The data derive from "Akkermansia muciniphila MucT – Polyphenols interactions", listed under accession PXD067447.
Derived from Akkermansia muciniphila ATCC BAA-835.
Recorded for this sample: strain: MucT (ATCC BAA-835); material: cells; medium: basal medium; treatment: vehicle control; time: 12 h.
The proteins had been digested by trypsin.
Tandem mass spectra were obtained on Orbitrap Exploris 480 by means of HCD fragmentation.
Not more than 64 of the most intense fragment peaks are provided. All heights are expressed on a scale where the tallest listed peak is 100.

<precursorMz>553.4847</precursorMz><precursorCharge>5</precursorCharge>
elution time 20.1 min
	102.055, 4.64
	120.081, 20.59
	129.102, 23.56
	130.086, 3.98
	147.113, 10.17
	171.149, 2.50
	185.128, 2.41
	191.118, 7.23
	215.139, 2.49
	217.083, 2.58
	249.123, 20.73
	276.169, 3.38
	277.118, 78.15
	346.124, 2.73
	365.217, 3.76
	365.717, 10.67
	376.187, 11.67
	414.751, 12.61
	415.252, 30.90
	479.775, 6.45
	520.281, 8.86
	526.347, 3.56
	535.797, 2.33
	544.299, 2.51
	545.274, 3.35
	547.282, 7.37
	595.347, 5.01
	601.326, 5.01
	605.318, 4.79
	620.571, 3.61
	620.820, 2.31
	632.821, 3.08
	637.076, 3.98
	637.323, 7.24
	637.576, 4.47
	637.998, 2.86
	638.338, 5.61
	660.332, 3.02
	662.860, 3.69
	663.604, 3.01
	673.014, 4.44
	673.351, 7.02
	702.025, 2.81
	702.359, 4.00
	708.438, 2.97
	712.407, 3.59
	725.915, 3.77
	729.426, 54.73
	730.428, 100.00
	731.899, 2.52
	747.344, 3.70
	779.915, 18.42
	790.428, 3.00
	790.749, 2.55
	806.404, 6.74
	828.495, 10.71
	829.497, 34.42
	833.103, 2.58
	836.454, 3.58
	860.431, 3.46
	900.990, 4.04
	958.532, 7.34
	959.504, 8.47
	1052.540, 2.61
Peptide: AFKPSESSEELPHAERQHMLQAIK
Confidence: 90%
Also possible: none
PTMs: none; Formula: C120H191N35O38S; Precursor mass error: +2.2 ppm; Explained intensity: 22%; Cleavages seen: 8 of 23; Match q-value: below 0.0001; Neutral mass: 2762.387 Da; Residues the ladder does not order: A1-K3, P4-E6, S8-E9, P12-H13, A14-I23
Peak annotations: 102.055 [immonium E]; 120.081 [immonium F]; 129.102 [y1-H2O+]; 130.086 [y1-NH3+]; 147.113 [y1+]; 191.118 [a2+]; 520.281 [y13+++]; 660.332 [b6+]; 662.860 [y11++]; 673.014 [y17+++]; 673.351 [y17+++ isotope]; 702.025 [y18+++]; 702.359 [y18+++ isotope]; 747.344 [b14-NH3++]; 779.915 [y13++]; 806.404 [y21+++]; 836.454 [y14++]; 900.990 [y15++]; 1052.540 [y18++]